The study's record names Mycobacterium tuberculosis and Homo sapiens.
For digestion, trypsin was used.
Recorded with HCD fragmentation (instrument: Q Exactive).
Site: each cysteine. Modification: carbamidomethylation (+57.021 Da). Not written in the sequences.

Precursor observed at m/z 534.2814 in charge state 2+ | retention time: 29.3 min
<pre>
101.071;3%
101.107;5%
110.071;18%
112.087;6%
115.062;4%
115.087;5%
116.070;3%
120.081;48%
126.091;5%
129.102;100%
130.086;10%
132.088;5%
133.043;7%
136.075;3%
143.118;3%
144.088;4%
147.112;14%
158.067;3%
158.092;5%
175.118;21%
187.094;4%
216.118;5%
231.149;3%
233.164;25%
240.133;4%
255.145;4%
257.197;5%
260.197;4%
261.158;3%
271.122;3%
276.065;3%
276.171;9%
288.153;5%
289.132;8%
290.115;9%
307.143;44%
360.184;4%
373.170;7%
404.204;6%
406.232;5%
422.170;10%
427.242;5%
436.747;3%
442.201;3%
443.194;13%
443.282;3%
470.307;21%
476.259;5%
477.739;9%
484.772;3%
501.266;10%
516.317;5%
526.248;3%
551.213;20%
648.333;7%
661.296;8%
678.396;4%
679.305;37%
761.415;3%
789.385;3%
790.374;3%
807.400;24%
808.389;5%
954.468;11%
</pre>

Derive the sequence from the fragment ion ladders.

Precursor neutral mass is 1066.548 Da (m/z 534.2814, charge state 2+).

The y series is read from the C-terminus and starts from water plus a proton (19.018):
y1 147.112: +128.094 = K
y2 307.143: +160.031 = C(+57.02)
y3 422.170: +115.027 = D
y4 551.213: +129.043 = E
y5 679.305: +128.092 = K
y6 807.400: +128.095 = K
y7 954.468: +147.068 = F
Gap between the last y ion and the whole peptide (MH+): 113.09 = L/I

From the N-terminus, the b series, with one proton (1.007) as its origin:
b2 261.158: +260.151 = possibly F + L/I
b? 761.415: +500.257 = a gap (residues unknown)
The last b ion falls 288.13 short of MH+ minus water, which corresponds to possibly C(+57.02) + K

Calculated mass 1066.548 Da; matched peptide IFKKEDCK. Telling L from I takes more than these masses.

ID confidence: confident, 99%
Interpreted peaks: 101.107 is imm K, 120.081 is imm F, 129.102 is y1-H2O, 130.086 is y1-NH3, 133.043 is imm C(cam), 147.112 is y1, 233.164 is a2, 257.197 is internal-KK, 261.158 is b2, 276.065 is internal-DC, 276.171 is internal-FK, 289.132 is y2-H2O, 290.115 is y2-NH3, 307.143 is y2, 373.170 is internal-KED, 404.204 is y6++, 422.170 is y3, 477.739 is y7++, 501.266 is internal-KKED, 551.213 is y4, 661.296 is y5-H2O, 679.305 is y5, 761.415 is b6, 789.385 is y6-H2O, 790.374 is y6-NH3, 807.400 is y6, 954.468 is y7